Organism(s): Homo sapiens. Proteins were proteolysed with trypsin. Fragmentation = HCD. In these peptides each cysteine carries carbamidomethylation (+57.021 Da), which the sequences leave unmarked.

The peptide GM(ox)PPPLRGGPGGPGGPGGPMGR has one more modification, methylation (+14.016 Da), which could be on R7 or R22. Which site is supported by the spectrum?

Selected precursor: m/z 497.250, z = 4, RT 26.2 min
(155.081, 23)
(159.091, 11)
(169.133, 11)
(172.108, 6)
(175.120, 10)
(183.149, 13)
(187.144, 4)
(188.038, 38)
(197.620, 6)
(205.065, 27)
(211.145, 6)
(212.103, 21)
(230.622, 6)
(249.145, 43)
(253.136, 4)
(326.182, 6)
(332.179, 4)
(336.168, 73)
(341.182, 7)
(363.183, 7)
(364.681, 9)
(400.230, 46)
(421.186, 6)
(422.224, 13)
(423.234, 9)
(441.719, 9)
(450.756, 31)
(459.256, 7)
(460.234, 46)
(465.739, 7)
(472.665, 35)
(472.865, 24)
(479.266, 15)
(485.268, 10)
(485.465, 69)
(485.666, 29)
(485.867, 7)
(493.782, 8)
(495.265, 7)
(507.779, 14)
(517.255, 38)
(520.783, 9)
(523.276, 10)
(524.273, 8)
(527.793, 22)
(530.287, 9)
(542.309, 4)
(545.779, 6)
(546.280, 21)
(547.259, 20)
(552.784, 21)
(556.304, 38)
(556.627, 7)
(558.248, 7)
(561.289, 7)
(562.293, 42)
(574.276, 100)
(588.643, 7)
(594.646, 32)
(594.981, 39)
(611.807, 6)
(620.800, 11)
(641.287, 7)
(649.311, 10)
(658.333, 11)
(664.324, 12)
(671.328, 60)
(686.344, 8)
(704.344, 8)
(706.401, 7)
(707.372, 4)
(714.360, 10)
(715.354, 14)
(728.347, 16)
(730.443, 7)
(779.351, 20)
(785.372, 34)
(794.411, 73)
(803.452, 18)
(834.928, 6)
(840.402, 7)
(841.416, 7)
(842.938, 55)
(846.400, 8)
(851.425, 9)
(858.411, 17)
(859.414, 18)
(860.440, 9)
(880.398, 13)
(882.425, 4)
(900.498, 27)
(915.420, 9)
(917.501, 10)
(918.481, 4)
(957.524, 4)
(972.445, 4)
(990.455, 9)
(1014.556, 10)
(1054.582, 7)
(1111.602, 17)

The peptide is GM(ox)PPPLR(me)GGPGGPGGPGGPMGR; the site is R7. A fit to y7^2+ at 336.168, y4 at 460.234 and y7 at 671.328 is obtained with R7 and not with R22.

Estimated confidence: 99%
Annotation:
175.120  y1
205.065  b2
212.103  int. GGP
230.622  y4^2+
336.168  y7^2+
363.183  y3
364.681  y8^2+
441.719  y10^2+
460.234  y4
517.255  y5
524.273  b11^2+
547.259  y13^2+
552.784  b12^2+
562.293  y19^3+
574.276  y6
594.646  y20^3+
594.981  y20^3+ isotope
658.333  b15^2+
671.328  y7
728.347  y8
785.372  y9
794.411  y18^2+
842.938  y19^2+
882.425  y10